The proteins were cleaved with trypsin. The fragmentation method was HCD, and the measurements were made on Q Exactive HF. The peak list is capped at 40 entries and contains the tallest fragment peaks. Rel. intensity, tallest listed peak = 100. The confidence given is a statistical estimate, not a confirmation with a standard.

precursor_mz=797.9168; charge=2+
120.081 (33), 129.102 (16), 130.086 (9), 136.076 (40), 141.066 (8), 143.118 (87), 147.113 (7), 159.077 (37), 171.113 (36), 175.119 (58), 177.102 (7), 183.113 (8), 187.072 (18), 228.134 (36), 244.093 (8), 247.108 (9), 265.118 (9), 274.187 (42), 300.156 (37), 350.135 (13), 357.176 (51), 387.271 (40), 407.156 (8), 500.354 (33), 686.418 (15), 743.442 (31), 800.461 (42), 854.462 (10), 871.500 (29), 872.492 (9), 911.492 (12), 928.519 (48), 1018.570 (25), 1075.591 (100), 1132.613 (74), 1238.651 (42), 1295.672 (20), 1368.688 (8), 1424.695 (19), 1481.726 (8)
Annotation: 175.119 y1 | 274.187 y2 | 387.271 y3 | 500.354 y4 | 686.418 y5 | 800.461 y6 | 928.519 y7 | 1075.591 y8 | 1132.613 y9 | 1295.672 y10 | 1481.726 y12 | 171.113 b2 | 300.156 b3 | 911.492 y7-NH3 | 143.118 a2 | 159.077 GE-CO internal | 187.072 GE internal | 350.135 GEY internal | 407.156 GEYG internal | 120.081 F immonium | 136.076 Y immonium
Suggested sequence: LGEYGFQNE(+57.02)LIVR
Probability: 0.70
Precursor neutral mass: 1593.819 Da